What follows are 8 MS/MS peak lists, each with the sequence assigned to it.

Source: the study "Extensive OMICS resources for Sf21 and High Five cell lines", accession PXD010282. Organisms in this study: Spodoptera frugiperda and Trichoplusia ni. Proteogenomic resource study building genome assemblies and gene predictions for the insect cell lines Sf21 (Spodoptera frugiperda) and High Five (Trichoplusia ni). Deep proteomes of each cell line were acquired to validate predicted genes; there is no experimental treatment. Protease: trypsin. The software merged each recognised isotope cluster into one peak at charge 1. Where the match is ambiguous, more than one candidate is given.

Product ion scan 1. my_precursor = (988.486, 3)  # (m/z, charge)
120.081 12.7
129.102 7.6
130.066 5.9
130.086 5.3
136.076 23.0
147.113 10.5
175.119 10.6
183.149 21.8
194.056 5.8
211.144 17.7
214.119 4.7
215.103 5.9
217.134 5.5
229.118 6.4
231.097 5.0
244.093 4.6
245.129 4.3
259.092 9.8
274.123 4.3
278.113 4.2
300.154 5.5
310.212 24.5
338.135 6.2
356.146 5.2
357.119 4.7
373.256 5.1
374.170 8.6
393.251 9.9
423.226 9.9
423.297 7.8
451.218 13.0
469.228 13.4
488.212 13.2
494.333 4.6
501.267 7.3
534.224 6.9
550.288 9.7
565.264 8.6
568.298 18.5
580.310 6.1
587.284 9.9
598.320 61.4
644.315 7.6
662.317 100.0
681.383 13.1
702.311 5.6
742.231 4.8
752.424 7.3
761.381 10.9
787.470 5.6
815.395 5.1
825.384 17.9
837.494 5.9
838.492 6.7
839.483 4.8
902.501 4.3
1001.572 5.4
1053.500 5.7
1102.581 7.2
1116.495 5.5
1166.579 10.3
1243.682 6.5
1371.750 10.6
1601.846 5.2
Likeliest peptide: EEPIVIASQQDPFENVLDLYPPSSM[Oxidation]K as its M+1 isotope
Certainty: good
Next best: nothing close
Modified residues: oxidation on M25; From protein: Ubiquitin-protein ligase E3A (LOC118263371, A0A2H1VIH1); Taxon: Spodoptera frugiperda
Annotation:
* 147.11 = y1
* 565.26 = y5
* 662.32 = y6
* 825.38 = y7
* 1053.50 = y9
* 1166.58 = y10
* 259.09 = b2
* 356.15 = b3
* 469.23 = b4
* 568.30 = b5
* 681.38 = b6
* 752.42 = b7
* 129.10 = y1-H2O
* 130.09 = y1-NH3
* 501.27 = y5-CH4SO
* 598.32 = y6-CH4SO
* 644.32 = y6-H2O
* 761.38 = y7-CH4SO
* 1102.58 = y10-CH4SO
* 338.14 = b3-H2O
* 451.22 = b4-H2O
* 550.29 = b5-H2O
* 231.10 = a2
* 183.15 = int PI-CO
* 211.14 = int PI
* 214.12 = int NV
* 217.13 = int PF-CO
* 229.12 = int LD
* 244.09 = int QD
* 245.13 = int PF
* 310.21 = int PIV
* 374.17 = int PFE
* 423.30 = int PIVI
* 488.21 = int QDPF
* 494.33 = int PIVIA
* 587.28 = int PFENV
* 120.08 = imm F
* 136.08 = imm Y

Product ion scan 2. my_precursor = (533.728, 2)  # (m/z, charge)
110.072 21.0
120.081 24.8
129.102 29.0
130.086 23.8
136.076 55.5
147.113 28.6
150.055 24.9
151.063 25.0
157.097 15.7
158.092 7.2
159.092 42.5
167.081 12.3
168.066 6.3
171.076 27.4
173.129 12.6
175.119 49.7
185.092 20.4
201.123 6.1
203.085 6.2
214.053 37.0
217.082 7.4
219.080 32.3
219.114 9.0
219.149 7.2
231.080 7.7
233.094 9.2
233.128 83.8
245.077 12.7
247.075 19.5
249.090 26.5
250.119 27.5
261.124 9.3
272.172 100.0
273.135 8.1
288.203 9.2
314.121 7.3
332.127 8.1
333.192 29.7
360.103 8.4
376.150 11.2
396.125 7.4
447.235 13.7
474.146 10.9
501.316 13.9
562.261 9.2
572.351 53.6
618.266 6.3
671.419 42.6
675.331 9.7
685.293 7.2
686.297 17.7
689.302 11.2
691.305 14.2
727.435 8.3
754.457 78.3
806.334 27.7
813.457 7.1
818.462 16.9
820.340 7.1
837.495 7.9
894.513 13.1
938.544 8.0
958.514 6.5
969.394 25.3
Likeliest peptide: PYDEDNWK
Certainty: firm
Next best: nothing close
Modified residues: none
Annotation:
* 147.11 = y1
* 333.19 = y2
* 447.24 = y3
* 562.26 = y4
* 691.31 = y5
* 806.33 = y6
* 969.39 = y7
* 261.12 = b2
* 376.15 = b3
* 129.10 = y1-H2O
* 130.09 = y1-NH3
* 233.13 = a2
* 360.10 = int DED
* 474.15 = int DEDN
* 136.08 = imm Y
* 159.09 = imm W

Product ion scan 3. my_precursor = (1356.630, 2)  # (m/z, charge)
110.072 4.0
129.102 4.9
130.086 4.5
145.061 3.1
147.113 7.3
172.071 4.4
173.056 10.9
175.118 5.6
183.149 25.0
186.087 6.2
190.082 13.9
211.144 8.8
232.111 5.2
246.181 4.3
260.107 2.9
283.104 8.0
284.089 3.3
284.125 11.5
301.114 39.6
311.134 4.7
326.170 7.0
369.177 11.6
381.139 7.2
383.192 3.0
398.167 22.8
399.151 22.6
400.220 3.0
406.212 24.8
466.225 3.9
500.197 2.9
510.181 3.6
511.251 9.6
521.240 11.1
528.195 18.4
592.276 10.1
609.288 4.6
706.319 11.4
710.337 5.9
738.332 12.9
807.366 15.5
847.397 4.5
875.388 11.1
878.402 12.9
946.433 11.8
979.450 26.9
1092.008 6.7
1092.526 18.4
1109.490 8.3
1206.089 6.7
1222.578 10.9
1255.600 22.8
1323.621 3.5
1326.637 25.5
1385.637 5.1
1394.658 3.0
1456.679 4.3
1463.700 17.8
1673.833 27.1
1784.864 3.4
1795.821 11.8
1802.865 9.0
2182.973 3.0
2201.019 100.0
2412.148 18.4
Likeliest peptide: DGQPLPGEDEPLHAYITATNADC[Carbamidomethyl]VK as its M+1 isotope
Certainty: firm
Next best: nothing close
Modified residues: carbamidomethylation on C23
Annotation:
* 147.11 = y1
* 246.18 = y2
* 406.21 = y3
* 521.24 = y4
* 592.28 = y5
* 706.32 = y6
* 807.37 = y7
* 878.40 = y8
* 979.45 = y9
* 1092.53 = y10
* 1255.60 = y11
* 1326.64 = y12
* 1463.70 = y13
* 1673.83 = y15
* 1802.87 = y16
* 2201.02 = y20
* 1206.09 = y22++
* 173.06 = b2
* 301.11 = b3
* 398.17 = b4
* 511.25 = b5
* 1385.64 = b13
* 1456.68 = b14
* 129.10 = y1-H2O
* 130.09 = y1-NH3
* 1784.86 = y16-H2O
* 1092.01 = y20-H2O++
* 283.10 = b3-H2O
* 284.09 = b3-NH3
* 381.14 = b4-NH3
* 145.06 = a2
* 183.15 = int PL-CO
* 186.09 = int GQ
* 211.14 = int PL
* 232.11 = int C[Carbamidomethyl]V-CO
* 260.11 = int C[Carbamidomethyl]V
* 284.13 = int PGE
* 399.15 = int PGED
* 528.20 = int PGEDE
* 609.29 = int PLPGED
* 110.07 = imm H

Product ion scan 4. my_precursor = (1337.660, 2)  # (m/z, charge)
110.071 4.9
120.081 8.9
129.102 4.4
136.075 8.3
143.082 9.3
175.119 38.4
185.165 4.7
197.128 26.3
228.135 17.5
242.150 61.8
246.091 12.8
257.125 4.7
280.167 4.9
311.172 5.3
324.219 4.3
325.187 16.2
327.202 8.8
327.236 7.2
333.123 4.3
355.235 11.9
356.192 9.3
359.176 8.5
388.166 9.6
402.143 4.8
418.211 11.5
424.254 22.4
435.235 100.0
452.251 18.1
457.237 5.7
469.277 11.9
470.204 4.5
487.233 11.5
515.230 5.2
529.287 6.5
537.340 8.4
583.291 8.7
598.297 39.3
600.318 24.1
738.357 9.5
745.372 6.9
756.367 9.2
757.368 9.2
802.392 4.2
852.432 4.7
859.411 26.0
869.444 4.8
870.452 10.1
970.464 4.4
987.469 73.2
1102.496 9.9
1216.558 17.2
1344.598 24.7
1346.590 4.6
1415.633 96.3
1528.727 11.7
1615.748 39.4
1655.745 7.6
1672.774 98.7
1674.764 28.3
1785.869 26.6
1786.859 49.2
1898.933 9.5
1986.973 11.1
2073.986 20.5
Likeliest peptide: AAVINMSSILGSIAQNDQGGFYPYR as its M+2 isotope
Certainty: firm
Next best: nothing close
Modified residues: none
Annotation:
* 175.12 = y1
* 435.24 = y3
* 598.30 = y4
* 745.37 = y5
* 802.39 = y6
* 859.41 = y7
* 987.47 = y8
* 1102.50 = y9
* 1344.60 = y11
* 1415.63 = y12
* 1528.73 = y13
* 1615.75 = y14
* 1672.77 = y15
* 1785.87 = y16
* 1898.93 = y17
* 143.08 = b2
* 242.15 = b3
* 355.24 = b4
* 469.28 = b5
* 600.32 = b6
* 418.21 = y3-NH3
* 1655.75 = y15-NH3
* 452.25 = b5-NH3
* 583.29 = b6-NH3
* 756.37 = b8-H2O
* 228.14 = int IN
* 246.09 = int NM
* 327.20 = int VIN
* 333.12 = int NMS
* 359.18 = int INM
* 120.08 = imm F
* 136.08 = imm Y
* 757.37 = b8-H2O 13C
* 1786.86 = y16 13C

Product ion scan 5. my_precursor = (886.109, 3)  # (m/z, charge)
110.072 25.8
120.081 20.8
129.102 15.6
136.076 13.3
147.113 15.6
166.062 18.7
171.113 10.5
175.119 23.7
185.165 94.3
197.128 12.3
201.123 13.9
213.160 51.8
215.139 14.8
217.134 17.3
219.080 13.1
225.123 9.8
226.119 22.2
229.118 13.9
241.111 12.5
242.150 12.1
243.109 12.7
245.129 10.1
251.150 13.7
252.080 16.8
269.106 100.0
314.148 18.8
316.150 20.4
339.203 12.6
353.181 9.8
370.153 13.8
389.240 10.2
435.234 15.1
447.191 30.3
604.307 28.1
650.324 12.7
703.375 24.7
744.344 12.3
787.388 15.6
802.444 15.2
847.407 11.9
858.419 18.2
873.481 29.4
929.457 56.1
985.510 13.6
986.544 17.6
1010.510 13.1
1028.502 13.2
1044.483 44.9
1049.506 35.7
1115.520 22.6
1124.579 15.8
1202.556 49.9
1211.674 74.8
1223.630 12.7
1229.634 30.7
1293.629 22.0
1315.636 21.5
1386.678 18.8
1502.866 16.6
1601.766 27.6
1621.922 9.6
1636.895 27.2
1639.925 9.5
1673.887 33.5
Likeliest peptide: LVAGGGAVEMAVSQALSAN[Deamidated]AAHNTPYR
Certainty: firm
Next best: nothing close
Modified residues: deamidation on N19; From protein: T-complex protein 1 subunit gamma (LOC118274007, A0A2H1VVJ7); Taxon: Spodoptera frugiperda
Annotation:
* 175.12 = y1
* 435.23 = y3
* 650.32 = y5
* 787.39 = y6
* 858.42 = y7
* 929.46 = y8
* 1044.48 = y9
* 1115.52 = y10
* 1202.56 = y11
* 1315.64 = y12
* 1386.68 = y13
* 1601.77 = y15
* 213.16 = b2
* 1124.58 = b13-H2O
* 185.17 = a2
* 243.11 = int AGGG
* 110.07 = imm H
* 136.08 = imm Y

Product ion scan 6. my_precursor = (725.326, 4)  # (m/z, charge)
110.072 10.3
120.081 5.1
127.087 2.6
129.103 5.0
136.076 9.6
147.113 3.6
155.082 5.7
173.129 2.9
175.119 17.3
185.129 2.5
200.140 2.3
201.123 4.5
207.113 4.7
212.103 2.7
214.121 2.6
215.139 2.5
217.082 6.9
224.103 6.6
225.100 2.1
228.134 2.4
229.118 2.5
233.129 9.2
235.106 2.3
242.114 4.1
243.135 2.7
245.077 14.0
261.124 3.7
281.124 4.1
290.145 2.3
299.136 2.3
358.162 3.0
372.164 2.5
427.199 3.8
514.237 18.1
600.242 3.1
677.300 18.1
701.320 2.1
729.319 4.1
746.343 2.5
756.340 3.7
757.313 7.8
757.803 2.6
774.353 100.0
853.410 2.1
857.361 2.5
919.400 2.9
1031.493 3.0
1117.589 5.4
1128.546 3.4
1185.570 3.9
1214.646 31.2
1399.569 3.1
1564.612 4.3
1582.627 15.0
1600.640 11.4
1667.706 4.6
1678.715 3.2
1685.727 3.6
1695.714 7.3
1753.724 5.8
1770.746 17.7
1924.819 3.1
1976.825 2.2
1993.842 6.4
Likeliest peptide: DELSFHW[Trp->Kynurenin]GGDHNNSLGPGSLPYSHDR
Certainty: good
Next best: nothing close
Modified residues: oxidation to kynurenine on W7
Annotation:
* 175.12 = y1
* 290.15 = y2
* 427.20 = y3
* 514.24 = y4
* 677.30 = y5
* 774.35 = y6
* 1031.49 = y9
* 1128.55 = y10
* 1185.57 = y11
* 245.08 = b2
* 358.16 = b3
* 729.32 = b6
* 919.40 = b7
* 1399.57 = b12
* 757.31 = b13++
* 1600.64 = b14
* 857.36 = b15++
* 1770.75 = b16
* 1924.82 = b18
* 756.34 = y6-H2O
* 1582.63 = b14-H2O
* 1695.71 = b15-H2O
* 1753.72 = b16-NH3
* 1993.84 = b19-H2O
* 217.08 = a2
* 701.32 = a6
* 127.09 = int GP-CO
* 155.08 = int GP
* 173.13 = int LS-CO
* 201.12 = int LS
* 207.11 = int SF-CO
* 212.10 = int GPG
* 215.14 = int EL-CO
* 224.10 = int PGS-H2O
* 225.10 = int SH
* 233.13 = int PY-CO
* 235.11 = int SF
* 242.11 = int PGS
* 243.14 = int EL
* 261.12 = int PY
* 299.14 = int GPGS
* 372.16 = int SFH
* 600.24 = int PYSHD
* 110.07 = imm H
* 120.08 = imm F
* 136.08 = imm Y

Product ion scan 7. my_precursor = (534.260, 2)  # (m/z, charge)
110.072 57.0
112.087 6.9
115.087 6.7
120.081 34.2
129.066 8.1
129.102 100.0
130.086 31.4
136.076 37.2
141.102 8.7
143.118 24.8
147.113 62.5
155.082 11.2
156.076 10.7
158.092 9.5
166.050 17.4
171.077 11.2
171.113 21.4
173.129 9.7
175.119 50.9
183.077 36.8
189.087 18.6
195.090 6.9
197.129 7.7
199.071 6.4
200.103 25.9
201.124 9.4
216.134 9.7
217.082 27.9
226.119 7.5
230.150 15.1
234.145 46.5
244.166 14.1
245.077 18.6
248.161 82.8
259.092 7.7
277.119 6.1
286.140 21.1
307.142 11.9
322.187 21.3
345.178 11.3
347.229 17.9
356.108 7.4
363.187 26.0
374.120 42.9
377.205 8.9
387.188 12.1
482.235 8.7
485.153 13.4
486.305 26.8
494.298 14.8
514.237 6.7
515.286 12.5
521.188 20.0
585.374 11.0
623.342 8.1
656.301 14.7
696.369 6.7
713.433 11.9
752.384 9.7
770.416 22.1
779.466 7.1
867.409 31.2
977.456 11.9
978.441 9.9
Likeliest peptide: AQDEEFISK as its M+1 isotope
Certainty: firm
Next best: nothing close
Modified residues: none; From protein: SFRICE_014182 (SFRICE_014182, A0A2H1W3H3); Taxon: Spodoptera frugiperda
Annotation:
* 147.11 = y1
* 234.15 = y2
* 347.23 = y3
* 494.30 = y4
* 623.34 = y5
* 752.38 = y6
* 867.41 = y7
* 200.10 = b2
* 129.10 = y1-H2O
* 130.09 = y1-NH3
* 216.13 = y2-H2O
* 977.46 = y8-H2O
* 978.44 = y8-NH3
* 183.08 = b2-NH3
* 356.11 = int DEE-H2O
* 374.12 = int DEE
* 521.19 = int DEEF
* 120.08 = imm F

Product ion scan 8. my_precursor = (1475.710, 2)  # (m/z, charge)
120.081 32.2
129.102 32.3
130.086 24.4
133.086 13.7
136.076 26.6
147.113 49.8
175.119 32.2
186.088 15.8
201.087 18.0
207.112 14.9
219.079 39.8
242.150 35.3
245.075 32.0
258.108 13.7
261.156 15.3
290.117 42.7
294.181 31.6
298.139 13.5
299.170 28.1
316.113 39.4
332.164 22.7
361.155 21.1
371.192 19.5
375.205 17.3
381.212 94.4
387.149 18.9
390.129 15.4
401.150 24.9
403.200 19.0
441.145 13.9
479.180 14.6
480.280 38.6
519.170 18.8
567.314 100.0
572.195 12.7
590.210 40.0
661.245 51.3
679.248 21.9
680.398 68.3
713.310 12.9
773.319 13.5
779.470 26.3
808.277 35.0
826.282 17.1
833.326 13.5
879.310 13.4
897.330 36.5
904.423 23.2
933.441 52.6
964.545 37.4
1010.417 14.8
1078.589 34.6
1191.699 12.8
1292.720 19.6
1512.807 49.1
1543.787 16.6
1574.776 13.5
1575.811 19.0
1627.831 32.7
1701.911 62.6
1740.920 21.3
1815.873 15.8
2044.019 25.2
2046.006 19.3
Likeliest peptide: EYDEAAM[Oxidation]AIQALN[Deamidated]GYTLNGQVLSVSFK as its M+1 isotope
Certainty: good
Next best: nothing close
Modified residues: oxidation on M7 and deamidation on N13
Annotation:
* 147.11 = y1
* 294.18 = y2
* 381.21 = y3
* 480.28 = y4
* 567.31 = y5
* 680.40 = y6
* 779.47 = y7
* 964.55 = y9
* 1078.59 = y10
* 1292.72 = y12
* 1512.81 = y14
* 1627.83 = y15
* 1740.92 = y16
* 897.33 = b8
* 1010.42 = b9
* 129.10 = y1-H2O
* 130.09 = y1-NH3
* 390.13 = b3-H2O
* 519.17 = b4-H2O
* 590.21 = b5-H2O
* 661.25 = b6-H2O
* 808.28 = b7-H2O
* 833.33 = b8-CH4SO
* 879.31 = b8-H2O
* 186.09 = int GQ
* 201.09 = int EA
* 219.08 = int AM[Oxidation]
* 242.15 = int IQ
* 245.08 = int DE
* 290.12 = int AAM[Oxidation]
* 316.11 = int DEA
* 332.16 = int M[Oxidation]AI
* 361.16 = int AAM[Oxidation]A
* 387.15 = int DEAA
* 403.20 = int AM[Oxidation]AI
* 479.18 = int YDEA
* 120.08 = imm F
* 136.08 = imm Y